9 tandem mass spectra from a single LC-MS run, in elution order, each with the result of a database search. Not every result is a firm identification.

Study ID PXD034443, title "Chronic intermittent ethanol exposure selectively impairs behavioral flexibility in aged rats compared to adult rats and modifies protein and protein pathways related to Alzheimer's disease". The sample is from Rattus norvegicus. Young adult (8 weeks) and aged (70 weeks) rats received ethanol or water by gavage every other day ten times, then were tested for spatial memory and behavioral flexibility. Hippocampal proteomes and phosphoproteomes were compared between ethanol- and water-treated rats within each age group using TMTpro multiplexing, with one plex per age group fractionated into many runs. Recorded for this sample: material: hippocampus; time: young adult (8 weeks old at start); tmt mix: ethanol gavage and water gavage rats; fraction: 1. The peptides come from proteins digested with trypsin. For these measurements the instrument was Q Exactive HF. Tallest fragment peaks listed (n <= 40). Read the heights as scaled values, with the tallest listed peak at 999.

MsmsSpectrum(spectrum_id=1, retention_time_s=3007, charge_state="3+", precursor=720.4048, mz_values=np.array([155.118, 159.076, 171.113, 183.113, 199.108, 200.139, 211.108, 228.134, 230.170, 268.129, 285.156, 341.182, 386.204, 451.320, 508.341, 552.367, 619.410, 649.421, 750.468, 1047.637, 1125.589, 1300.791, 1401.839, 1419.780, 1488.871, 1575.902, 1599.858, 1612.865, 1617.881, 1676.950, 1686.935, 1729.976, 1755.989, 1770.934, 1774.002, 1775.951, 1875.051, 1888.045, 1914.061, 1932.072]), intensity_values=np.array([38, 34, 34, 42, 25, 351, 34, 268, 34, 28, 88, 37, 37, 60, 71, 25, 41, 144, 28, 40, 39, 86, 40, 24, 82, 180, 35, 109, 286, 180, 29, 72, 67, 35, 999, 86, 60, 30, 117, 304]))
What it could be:
- NLGTPTSSTPRPSITPTK[TMTpro] [99%]
Fragment annotation:
m/z 159.076: internal-GT
m/z 171.113: internal-LG
m/z 199.108: internal-TP
m/z 200.139: a2
m/z 211.108: b2-NH3
m/z 228.134: b2
m/z 268.129: b3-NH3
m/z 285.156: b3
m/z 386.204: b4
m/z 451.320: y1
m/z 552.367: y2
m/z 649.421: y3
m/z 750.468: y4
m/z 1047.637: y7
m/z 1300.791: y9
m/z 1401.839: y10
m/z 1488.871: y11
m/z 1575.902: y12
m/z 1676.950: y13
m/z 1755.989: y14-H2O
m/z 1774.002: y14
m/z 1875.051: y15
m/z 1914.061: y16-H2O
m/z 1932.072: y16

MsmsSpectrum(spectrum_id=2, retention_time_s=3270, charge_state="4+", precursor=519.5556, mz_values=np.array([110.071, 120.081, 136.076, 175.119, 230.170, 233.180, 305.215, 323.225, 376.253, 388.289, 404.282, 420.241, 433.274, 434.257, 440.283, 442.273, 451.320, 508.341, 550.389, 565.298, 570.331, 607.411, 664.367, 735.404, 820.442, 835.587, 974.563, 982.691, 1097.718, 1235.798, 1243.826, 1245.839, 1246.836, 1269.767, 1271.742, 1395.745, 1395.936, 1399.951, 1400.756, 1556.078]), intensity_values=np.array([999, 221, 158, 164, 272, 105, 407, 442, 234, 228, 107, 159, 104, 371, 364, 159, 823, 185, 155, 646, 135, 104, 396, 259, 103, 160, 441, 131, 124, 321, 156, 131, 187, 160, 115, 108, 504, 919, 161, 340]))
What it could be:
- [TMTpro]-EMVAAGDN[Deamidated]K[TMTpro]VK[TMTpro] [98%]
Fragment annotation:
m/z 305.215: intact tag
m/z 434.257: b1
m/z 451.320: y1
m/z 550.389: y2
m/z 565.298: b2
m/z 664.367: b3
m/z 735.404: b4
m/z 982.691: y3
m/z 1097.718: y4
m/z 1269.767: y6

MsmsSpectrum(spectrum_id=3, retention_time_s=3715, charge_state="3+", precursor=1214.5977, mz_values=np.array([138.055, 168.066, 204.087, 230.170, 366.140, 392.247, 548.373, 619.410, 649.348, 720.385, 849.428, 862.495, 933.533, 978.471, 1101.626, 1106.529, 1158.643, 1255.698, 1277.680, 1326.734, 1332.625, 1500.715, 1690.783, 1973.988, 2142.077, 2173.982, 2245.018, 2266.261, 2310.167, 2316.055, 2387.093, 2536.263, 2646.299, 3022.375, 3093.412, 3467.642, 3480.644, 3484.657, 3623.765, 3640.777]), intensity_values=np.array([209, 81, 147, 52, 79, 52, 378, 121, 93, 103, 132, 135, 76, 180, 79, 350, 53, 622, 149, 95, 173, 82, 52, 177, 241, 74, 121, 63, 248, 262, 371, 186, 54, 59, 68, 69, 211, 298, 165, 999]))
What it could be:
- [TMTpro]-SEGAAEEQPEPAPAPEQEAAAPGPAAGGEAPK[TMTpro] and a sodium ion in place of a proton (+21.982 Da), position not fixed by the fragments [90%]
Fragment annotation:
m/z 392.247: b1
m/z 548.373: y2
m/z 619.410: y3
m/z 649.348: b4
m/z 720.385: b5
m/z 849.428: b6
m/z 862.495: y6
m/z 933.533: y7
m/z 978.471: b7
m/z 1101.626: y9
m/z 1106.529: b8
m/z 1158.643: y10
m/z 1255.698: y11
m/z 1326.734: y12
m/z 1332.625: b10
m/z 1500.715: b12
m/z 1973.988: y18
m/z 2142.077: y20
m/z 2173.982: b18
m/z 2245.018: b19
m/z 2310.167: y22
m/z 2316.055: b20
m/z 2387.093: b21
m/z 2536.263: y24
m/z 2646.299: y25-H2O

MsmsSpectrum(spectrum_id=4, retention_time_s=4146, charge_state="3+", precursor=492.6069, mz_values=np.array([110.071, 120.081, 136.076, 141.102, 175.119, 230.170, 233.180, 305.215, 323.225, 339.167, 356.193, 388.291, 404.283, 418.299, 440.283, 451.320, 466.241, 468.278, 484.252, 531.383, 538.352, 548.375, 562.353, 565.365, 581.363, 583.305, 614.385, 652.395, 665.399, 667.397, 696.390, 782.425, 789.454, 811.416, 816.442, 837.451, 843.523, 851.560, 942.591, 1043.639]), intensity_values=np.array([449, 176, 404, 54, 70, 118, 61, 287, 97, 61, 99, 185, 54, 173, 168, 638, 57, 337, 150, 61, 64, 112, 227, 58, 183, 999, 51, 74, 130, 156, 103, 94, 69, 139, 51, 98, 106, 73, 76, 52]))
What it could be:
- [TMTpro]-YDIDMT[Dehydrated]K[TMTpro] [90%]
Fragment annotation:
m/z 136.076: immonium Y
m/z 305.215: intact tag
m/z 440.283: a1
m/z 451.320: y1
m/z 468.278: b1
m/z 583.305: b2
m/z 665.399: y3
m/z 696.390: b3
m/z 811.416: b4

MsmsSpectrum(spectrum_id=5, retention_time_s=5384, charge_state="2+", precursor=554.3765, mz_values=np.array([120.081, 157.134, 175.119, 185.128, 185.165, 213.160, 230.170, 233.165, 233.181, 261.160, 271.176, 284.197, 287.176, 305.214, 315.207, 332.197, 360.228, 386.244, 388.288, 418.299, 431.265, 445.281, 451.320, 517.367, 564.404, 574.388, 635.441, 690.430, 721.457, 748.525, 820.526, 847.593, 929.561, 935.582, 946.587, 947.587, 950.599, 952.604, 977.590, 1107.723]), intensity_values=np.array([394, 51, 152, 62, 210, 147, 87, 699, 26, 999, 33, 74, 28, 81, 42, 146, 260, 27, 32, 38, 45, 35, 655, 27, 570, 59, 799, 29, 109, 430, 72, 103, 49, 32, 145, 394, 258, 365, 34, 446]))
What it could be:
- FLVIALK[TMTpro] [98%]
Fragment annotation:
m/z 120.081: immonium F
m/z 157.134: internal-IA-CO
m/z 185.128: internal-IA
m/z 185.165: internal-LV-CO
m/z 213.160: internal-LV
m/z 233.165: a2
m/z 261.160: b2
m/z 284.197: internal-VIA
m/z 305.214: intact tag
m/z 360.228: b3
m/z 451.320: y1
m/z 564.404: y2
m/z 635.441: y3
m/z 748.525: y4
m/z 847.593: y5

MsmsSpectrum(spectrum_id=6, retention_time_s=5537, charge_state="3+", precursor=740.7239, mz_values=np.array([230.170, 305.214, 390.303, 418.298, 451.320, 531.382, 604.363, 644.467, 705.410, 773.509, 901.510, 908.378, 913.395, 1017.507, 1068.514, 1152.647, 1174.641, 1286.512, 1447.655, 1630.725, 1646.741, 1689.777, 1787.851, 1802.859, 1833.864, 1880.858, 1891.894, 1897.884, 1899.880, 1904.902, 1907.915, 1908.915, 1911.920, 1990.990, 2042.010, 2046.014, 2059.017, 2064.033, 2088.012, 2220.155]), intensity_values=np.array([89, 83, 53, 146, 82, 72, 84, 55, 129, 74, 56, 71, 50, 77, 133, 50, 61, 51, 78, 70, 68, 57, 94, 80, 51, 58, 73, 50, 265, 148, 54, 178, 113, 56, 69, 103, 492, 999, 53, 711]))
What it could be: unidentified

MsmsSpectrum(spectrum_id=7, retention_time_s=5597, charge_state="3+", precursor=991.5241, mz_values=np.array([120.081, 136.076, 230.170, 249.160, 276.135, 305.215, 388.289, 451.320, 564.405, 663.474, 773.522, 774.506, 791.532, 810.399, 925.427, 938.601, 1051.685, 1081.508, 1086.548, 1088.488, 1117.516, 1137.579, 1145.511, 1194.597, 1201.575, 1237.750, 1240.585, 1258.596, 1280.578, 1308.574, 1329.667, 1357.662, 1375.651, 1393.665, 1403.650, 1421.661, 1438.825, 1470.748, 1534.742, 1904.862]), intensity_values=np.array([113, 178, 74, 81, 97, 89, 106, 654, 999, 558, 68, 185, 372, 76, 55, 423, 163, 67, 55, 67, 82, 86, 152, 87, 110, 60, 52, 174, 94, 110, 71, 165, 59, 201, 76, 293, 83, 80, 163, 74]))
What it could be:
- IYDM[Oxidation]DK[TMTpro]DGYISNGELFQVLK[TMTpro] [99%]
Fragment annotation:
m/z 120.081: immonium F
m/z 136.076: immonium Y
m/z 249.160: a2
m/z 276.135: internal-FQ
m/z 305.215: intact tag
m/z 451.320: y1
m/z 564.405: y2
m/z 663.474: y3
m/z 773.522: y4-H2O
m/z 774.506: y4-NH3
m/z 791.532: y4
m/z 810.399: internal-DM[Oxidation]DK[TMTpro]
m/z 938.601: y5
m/z 1051.685: y6
m/z 1086.548: b6
m/z 1137.579: b7-CH4SO
m/z 1194.597: b8-CH4SO
m/z 1201.575: b7
m/z 1237.750: y8
m/z 1240.585: b8-H2O
m/z 1258.596: b8
m/z 1357.662: b9-CH4SO
m/z 1393.665: a9
m/z 1403.650: b9-H2O
m/z 1421.661: b9
m/z 1438.825: y10
m/z 1470.748: b10-CH4SO
m/z 1534.742: b10
m/z 1904.862: b14-NH3

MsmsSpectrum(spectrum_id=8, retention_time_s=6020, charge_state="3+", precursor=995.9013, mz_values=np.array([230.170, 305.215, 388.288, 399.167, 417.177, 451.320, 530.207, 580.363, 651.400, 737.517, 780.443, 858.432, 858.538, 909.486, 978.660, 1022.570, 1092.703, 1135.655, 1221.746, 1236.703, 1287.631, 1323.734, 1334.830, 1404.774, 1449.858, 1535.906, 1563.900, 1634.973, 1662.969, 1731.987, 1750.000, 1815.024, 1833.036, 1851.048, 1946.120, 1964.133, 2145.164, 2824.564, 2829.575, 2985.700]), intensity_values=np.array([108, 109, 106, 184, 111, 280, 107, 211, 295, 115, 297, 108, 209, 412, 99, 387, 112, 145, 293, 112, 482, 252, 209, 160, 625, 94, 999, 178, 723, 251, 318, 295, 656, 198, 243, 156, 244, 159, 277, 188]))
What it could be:
- [TMTpro]-K[TMTpro]LQNELDNVSTLLEEAEK[TMTpro] [99%]
Fragment annotation:
m/z 305.215: intact tag
m/z 451.320: y1
m/z 580.363: y2
m/z 651.400: y3
m/z 737.517: b1
m/z 780.443: y4
m/z 909.486: y5
m/z 978.660: b3
m/z 1022.570: y6
m/z 1092.703: b4
m/z 1135.655: y7
m/z 1221.746: b5
m/z 1236.703: y8
m/z 1323.734: y9
m/z 1334.830: b6
m/z 1449.858: b7
m/z 1535.906: a8
m/z 1563.900: b8
m/z 1634.973: a9
m/z 1662.969: b9
m/z 1731.987: b10-H2O
m/z 1750.000: b10
m/z 1833.036: b11-H2O
m/z 1851.048: b11
m/z 1946.120: b12-H2O
m/z 1964.133: b12
m/z 2985.700: precursor

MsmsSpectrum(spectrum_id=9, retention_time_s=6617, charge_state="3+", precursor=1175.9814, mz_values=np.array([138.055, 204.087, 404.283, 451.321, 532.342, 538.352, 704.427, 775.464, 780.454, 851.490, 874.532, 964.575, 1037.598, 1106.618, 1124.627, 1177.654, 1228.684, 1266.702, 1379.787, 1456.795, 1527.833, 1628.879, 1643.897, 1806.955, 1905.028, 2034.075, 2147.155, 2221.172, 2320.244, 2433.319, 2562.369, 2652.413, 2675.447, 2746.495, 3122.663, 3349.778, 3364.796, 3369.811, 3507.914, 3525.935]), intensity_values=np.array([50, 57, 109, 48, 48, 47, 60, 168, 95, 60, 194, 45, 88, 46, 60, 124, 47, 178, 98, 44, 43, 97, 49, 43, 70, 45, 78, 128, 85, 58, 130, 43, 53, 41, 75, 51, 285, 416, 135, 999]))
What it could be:
- [TMTpro]-VGATAAVYSAAILEYLTAEVLELAGNASK[TMTpro] with a sodium ion in place of a proton (+21.982 Da) (unlocalised) [90%]
Fragment annotation:
m/z 404.283: b1
m/z 451.321: y1
m/z 532.342: b3
m/z 538.352: y2
m/z 704.427: b5
m/z 775.464: b6
m/z 780.454: y5
m/z 851.490: y6
m/z 874.532: b7
m/z 964.575: y7
m/z 1037.598: b8
m/z 1106.618: b9-H2O
m/z 1124.627: b9
m/z 1177.654: b10-H2O
m/z 1266.702: b11
m/z 1379.787: b12
m/z 1456.795: y11
m/z 1527.833: y12
m/z 1628.879: y13
m/z 1905.028: y15
m/z 2034.075: y16
m/z 2147.155: y17
m/z 2221.172: b19
m/z 2320.244: b20
m/z 2433.319: b21
m/z 2562.369: b22
m/z 2652.413: y22
m/z 2675.447: b23
m/z 2746.495: b24
m/z 3122.663: y28
m/z 3525.935: precursor